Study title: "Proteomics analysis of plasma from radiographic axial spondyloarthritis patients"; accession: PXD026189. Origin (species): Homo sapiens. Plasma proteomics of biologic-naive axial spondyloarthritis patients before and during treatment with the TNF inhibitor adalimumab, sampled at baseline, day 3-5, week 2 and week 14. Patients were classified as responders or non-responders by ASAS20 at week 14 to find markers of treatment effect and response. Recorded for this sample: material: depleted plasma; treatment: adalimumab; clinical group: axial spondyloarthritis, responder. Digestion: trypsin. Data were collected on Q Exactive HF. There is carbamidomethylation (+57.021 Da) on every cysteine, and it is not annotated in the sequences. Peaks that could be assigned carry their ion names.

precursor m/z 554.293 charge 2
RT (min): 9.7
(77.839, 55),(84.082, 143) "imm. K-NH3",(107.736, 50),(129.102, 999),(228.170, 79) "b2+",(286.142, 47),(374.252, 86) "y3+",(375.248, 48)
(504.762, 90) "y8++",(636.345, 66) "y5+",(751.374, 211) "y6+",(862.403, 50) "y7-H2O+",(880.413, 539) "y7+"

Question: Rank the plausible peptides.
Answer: VKEN(deam)FDKAR 0.99

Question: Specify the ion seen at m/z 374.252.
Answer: Identity of m/z 374.252: y3+ - the last 3 residues (KAR), charge 1+.

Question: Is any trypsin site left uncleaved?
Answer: Yes, 2: after K2 and K7.